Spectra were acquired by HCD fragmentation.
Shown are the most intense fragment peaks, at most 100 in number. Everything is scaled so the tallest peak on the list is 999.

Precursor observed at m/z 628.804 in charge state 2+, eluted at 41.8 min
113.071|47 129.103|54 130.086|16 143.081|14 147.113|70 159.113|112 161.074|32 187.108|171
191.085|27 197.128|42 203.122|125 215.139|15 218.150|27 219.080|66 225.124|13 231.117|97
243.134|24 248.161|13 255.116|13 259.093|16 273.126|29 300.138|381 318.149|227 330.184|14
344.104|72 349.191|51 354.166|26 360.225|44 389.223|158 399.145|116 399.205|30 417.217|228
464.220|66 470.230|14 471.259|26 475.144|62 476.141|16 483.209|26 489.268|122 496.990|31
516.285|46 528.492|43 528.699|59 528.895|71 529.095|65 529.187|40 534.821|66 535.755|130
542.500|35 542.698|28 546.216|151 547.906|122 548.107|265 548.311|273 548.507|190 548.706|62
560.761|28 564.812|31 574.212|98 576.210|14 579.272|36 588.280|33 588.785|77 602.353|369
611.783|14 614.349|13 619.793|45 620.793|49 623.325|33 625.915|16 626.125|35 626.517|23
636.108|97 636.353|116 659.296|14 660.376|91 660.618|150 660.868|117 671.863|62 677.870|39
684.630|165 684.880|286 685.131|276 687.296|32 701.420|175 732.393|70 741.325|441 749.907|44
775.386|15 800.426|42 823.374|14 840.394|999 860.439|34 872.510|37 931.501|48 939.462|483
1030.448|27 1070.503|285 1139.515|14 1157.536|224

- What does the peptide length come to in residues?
  Number of residues: 11.

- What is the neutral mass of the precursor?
  A neutral mass of 1255.593 Da follows from (m/z − 1.00728) × 2.

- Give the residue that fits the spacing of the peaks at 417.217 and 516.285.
  Observed difference: 99.068. Matching residue: valine (V). Residue mass: 99.068.

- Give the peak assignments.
  y1-H2O (129.103), y1-NH3 (130.086), y1 (147.113), a2 (159.113), b2 (187.108), internal SM-CO (191.085), internal MV-CO (203.122), y2 (218.150), internal SM (219.080), internal MV (231.117), b3-H2O (300.138), b3 (318.149), internal MVV (330.184), y3 (349.191), a4 (389.223), b4-H2O (399.205), b4 (417.217), y4 (464.220), y8++ (470.230), b5 (516.285), y9++ (535.755), y10++ (579.272), y6 (741.325), b7-H2O (775.386), y7-NH3 (823.374), y7 (840.394), y8 (939.462), y9 (1070.503), y10-H2O (1139.515), y10 (1157.536)

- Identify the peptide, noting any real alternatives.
  VSMVVNYDMAK
ID confidence: secure

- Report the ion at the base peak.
  Assignment for m/z 840.394: y7, i.e. the last 7 residues (VNYDMAK), charge 1+.

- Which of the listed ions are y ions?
  y1, y2, y3, y4, y6, y7, y8, y9 and y10.

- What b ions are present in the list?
  b2, b3, b4 and b5.

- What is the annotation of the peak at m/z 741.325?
  m/z 741.325 is y6: the last 6 residues (NYDMAK), charge 1+.